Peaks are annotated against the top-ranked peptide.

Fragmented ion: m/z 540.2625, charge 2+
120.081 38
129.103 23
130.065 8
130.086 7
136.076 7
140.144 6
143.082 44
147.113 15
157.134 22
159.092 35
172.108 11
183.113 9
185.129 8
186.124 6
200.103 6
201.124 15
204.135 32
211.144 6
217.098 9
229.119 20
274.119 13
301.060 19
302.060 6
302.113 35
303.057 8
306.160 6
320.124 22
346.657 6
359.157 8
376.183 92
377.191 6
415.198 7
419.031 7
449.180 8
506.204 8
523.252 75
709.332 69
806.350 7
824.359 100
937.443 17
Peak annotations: [(147.11, "y1+"), (204.14, "y2+"), (376.18, "y3+"), (523.25, "y4+"), (709.33, "y5+"), (824.36, "y6+"), (937.44, "y7+"), (143.08, "b2+"), (129.10, "y1-H2O+"), (130.09, "y1-NH3+"), (186.12, "y2-H2O+"), (359.16, "y3-NH3+"), (346.66, "y5-NH3++"), (806.35, "y6-H2O+"), (157.13, "internal AI-CO"), (185.13, "internal AI"), (201.12, "internal ID-CO"), (229.12, "internal ID"), (274.12, "internal DW-CO"), (302.11, "internal DW"), (320.12, "internal FD[Carbamidomethyl]"), (415.20, "internal IDW"), (449.18, "internal DWF"), (506.20, "internal WFD[Carbamidomethyl]"), (120.08, "Imm-F"), (159.09, "Imm-W")]
Leading candidate: AAIDWFD[Carbamidomethyl]GK [0.90]
Modified residues: carbamidomethylation on D7
Formula: C50H70N12O15
Explained intensity: 86%
Bond coverage: 7 of 8
Measured neutral mass: 1078.510 Da
Stretches of unproven order: none

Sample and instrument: The sample originates from Homo sapiens. Recorded for this sample: strain: MHCC97H; material: cells; genotype: overexpression of Myc-tagged TNFAIP1; treatment: anti-Myc co-immunoprecipitation; extract: anti-Myc pull-down, in-gel tryptic digest. The protease used was trypsin. Spectra from Q Exactive HF-X, fragmentation method HCD.